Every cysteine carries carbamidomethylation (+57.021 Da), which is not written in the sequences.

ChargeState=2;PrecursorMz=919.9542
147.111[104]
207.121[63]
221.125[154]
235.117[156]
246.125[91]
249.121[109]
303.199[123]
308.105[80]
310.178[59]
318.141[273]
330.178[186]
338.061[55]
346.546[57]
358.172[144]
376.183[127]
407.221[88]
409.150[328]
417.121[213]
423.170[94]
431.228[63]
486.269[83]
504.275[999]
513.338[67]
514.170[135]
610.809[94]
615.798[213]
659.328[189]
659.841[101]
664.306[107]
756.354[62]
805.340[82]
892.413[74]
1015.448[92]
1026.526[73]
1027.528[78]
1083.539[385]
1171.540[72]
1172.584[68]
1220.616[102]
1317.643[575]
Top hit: TFCIPHGGGGPGMGPIGVK (confidence 99%)
Modifications: only the fixed ones; Precursor mass error: -1.6 ppm; Matched intensity: 39%; Bond coverage: 9 of 18; Organism: Homo sapiens; Observed mass: 1837.894 Da; Stretches of unproven order: T1-F2, G8-G14, P15-I16, G17-V18
Peak assignments: 147.111 is y_1; 303.199 is y_3; 513.338 is y_5; 1026.526 is y_12; 1083.539 is y_13; 1220.616 is y_14; 610.809 is y_14 2+; 1317.643 is y_15; 659.328 is y_15 2+; 249.121 is b_2; 409.150 is b_3; 756.354 is b_6; 221.125 is a_2; 1027.528 is y_12 iso1

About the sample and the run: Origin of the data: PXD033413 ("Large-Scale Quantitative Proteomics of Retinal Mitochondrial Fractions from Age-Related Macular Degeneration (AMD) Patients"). The origin of the sample is Homo sapiens. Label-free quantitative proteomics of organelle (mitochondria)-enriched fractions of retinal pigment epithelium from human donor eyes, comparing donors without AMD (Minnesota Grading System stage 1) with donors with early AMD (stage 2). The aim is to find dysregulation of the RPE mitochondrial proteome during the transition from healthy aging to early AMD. Recorded for this sample: material: retinal pigment epithelium, organelle-enriched fraction; clinical group: no AMD (Minnesota Grading System stage 1). Enzyme: trypsin. The instrument was Orbitrap Fusion Lumos.